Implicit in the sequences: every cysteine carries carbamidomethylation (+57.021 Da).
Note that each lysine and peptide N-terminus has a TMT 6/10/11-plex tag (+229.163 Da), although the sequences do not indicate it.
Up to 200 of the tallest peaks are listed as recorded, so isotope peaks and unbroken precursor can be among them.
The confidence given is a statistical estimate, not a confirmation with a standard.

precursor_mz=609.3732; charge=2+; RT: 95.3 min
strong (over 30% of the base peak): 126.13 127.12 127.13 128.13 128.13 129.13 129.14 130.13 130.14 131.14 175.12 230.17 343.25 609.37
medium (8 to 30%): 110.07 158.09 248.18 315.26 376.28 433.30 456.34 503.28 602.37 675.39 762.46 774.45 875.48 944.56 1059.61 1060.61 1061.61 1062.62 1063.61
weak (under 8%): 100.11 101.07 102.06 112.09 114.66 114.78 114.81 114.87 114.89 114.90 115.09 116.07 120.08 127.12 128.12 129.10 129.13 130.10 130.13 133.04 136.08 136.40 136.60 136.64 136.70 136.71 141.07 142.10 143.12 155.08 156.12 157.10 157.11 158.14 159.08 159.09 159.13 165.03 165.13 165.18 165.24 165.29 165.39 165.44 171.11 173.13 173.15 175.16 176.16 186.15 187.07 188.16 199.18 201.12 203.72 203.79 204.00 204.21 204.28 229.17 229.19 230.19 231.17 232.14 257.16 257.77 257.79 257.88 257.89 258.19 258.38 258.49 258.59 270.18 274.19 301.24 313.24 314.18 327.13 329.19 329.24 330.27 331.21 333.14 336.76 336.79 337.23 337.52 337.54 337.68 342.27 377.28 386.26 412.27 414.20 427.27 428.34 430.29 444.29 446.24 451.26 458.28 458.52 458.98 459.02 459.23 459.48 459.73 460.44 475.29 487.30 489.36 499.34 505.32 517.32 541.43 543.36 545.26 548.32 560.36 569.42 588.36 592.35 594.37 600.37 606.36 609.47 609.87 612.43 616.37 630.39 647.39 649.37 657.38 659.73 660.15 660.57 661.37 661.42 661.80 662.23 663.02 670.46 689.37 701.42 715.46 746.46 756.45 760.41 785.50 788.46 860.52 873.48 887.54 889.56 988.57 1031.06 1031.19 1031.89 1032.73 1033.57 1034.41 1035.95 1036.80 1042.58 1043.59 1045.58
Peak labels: 175.12 = y1, 274.19 = y2, 331.21 = y3, 444.29 = y4, 543.36 = y5, 630.39 = y6, 788.46 = y8, 343.25 = b1, 430.29 = b2, 517.32 = b3, 588.36 = b4, 675.39 = b5, 774.45 = b6, 887.54 = b7, 944.56 = b8, 157.11 = y1-H2O, 158.09 = y1-NH3, 257.16 = y2-NH3, 314.18 = y3-NH3, 427.27 = y4-NH3, 412.27 = b2-H2O, 657.38 = b5-H2O, 756.45 = b6-H2O, 315.26 = a1, 560.36 = a4, 746.46 = a6, 600.37 = parent-H2O^2, 270.18 = internal-VLG, 333.14 = internal-SSAS, 112.09 = imm. R-NH3, 230.17 = tag ion, 126.13 = reporter ion, 127.12 = reporter ion, 127.12 = reporter ion, 127.13 = reporter ion, 128.12 = reporter ion, 128.13 = reporter ion, 128.13 = reporter ion, 129.13 = reporter ion, 129.13 = reporter ion, 129.14 = reporter ion, 130.13 = reporter ion, 130.13 = reporter ion, 130.14 = reporter ion, 131.14 = reporter ion, 231.17 = tag ion isotope
Peptide call: LSSASVLGVR
Chance of being right: 99%
Other candidates: none
Theoretical neutral mass: 1216.7342 Da | Precursor error: -2.0 ppm | Share of listed intensity explained: 63% | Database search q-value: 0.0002 | From protein: Arf-GAP with Rho-GAP domain, ANK repeat and PH domain-containing protein 1 (Arap1, Q4LDD4) | Position in protein: 429-438 | Organism: Mus musculus | Neutral mass: 1216.732 Da | Order not shown by the fragments: none

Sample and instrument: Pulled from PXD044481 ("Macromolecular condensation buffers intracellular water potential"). Material from Mus musculus was analysed. Conditions of this sample: material: primary lung fibroblasts; tmt channels: control, hypoosmotic, hyperosmotic, low temperature, high temperature (duplicates) mixed in one run. Digestion of the proteins employed trypsin. Fragmentation: HCD; instrument: Q Exactive.